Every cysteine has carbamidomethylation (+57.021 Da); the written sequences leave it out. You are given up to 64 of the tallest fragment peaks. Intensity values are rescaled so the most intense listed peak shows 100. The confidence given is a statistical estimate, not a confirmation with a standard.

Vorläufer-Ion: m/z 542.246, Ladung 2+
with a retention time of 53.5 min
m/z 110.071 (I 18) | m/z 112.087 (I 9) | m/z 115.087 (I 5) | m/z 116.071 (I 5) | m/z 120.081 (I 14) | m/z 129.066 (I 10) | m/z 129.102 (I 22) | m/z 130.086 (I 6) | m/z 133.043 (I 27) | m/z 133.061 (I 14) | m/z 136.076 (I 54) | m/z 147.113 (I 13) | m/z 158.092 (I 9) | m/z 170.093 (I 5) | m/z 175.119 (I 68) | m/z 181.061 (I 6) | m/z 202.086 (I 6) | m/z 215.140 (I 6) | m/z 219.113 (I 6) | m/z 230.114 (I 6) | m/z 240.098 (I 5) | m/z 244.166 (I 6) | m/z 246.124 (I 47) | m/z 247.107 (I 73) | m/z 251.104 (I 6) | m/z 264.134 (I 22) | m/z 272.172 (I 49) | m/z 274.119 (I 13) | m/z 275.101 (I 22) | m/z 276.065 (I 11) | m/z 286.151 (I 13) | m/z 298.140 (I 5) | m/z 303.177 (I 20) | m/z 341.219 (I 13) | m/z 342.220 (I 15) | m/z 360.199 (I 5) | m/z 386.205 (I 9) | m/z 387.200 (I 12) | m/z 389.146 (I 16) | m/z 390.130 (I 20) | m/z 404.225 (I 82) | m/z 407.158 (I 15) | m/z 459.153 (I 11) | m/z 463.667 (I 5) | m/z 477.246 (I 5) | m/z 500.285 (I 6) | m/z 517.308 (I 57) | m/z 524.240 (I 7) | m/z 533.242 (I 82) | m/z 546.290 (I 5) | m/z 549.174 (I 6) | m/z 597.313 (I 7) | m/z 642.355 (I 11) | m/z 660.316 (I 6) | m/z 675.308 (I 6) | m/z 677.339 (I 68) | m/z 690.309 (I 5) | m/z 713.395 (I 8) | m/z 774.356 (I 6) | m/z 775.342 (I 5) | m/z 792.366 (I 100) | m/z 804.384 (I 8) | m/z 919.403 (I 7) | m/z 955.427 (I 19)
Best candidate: QYDCLTQR
Probability: 0.99
PTMs: only the fixed ones
Molecular formula: C44H70N14O16S
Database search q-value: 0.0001
Measured neutral mass: 1082.477 Da
Peaks accounted for: 112.087: R-NH3 immonium, 133.043: C(cam) immonium, 136.076: Y immonium, 158.092: y1-NH3, 175.119: y1, 215.140: internal LT, 230.114: internal TQ, 264.134: a2, 274.119: b2-H2O, 275.101: b2-NH3, 276.065: internal DC, 286.151: y2-NH3, 303.177: y2, 387.200: y3-NH3, 389.146: b3-H2O, 390.130: b3-NH3, 404.225: y3, 407.158: b3, 500.285: y4-NH3, 517.308: y4, 533.242: precursor-H2O²⁺, 549.174: b4-H2O, 660.316: y5-NH3, 677.339: y5, 774.356: y6-H2O, 775.342: y6-NH3, 792.366: y6, 955.427: y7

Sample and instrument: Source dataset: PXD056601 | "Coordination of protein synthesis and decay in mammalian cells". Taxon: Mus musculus. Protease used: trypsin. Acquisition details: instrument Orbitrap Exploris 480, fragmentation HCD.